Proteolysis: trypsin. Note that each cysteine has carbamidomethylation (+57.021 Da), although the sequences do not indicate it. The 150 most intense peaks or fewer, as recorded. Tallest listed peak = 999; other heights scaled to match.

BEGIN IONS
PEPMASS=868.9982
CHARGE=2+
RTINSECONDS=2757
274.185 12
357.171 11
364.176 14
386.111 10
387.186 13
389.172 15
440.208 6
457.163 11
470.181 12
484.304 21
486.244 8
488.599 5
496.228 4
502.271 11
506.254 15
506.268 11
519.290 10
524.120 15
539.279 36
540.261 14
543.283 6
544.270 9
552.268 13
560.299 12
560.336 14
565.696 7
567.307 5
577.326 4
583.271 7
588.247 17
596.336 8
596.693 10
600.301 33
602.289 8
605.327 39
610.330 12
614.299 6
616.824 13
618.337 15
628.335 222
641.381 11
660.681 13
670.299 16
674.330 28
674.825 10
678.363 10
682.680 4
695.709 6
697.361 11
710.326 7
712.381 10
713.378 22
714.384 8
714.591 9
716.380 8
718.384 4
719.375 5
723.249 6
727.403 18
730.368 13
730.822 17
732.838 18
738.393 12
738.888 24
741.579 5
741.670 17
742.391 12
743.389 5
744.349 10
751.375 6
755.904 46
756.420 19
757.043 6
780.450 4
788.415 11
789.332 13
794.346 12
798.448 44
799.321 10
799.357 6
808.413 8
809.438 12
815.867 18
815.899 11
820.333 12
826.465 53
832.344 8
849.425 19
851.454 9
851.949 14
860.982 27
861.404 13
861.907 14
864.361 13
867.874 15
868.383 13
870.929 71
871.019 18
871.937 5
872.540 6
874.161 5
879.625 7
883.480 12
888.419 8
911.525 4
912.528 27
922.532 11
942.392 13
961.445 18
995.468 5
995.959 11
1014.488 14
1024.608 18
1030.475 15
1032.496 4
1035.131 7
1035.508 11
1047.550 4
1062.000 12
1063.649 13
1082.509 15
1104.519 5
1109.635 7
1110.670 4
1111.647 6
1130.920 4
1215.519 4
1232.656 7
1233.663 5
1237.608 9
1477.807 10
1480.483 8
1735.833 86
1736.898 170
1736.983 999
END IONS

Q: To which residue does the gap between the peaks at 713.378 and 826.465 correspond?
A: Measured gap 113.087 versus residue mass 113.084: a match to leucine or isoleucine (L/I).

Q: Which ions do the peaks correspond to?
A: 274.19 is y2 +VR, 628.34 is y6, 727.40 is y7 +V, 798.45 is y8 +A, 911.53 is y9 +I, 1024.61 is y10 +I, 755.90 is y14^2, 484.30 is b4, 713.38 is b6 +ND, 826.47 is b7 +I, 1109.64 is b10 +IAV, 610.33 is y6-18, 618.34 is y12-18^2, 809.44 is b7-17, 1736.98 is prec, 714.38 is b6 13C

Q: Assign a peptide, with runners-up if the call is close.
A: LIKENDIIAVPGAEVR [almost certain]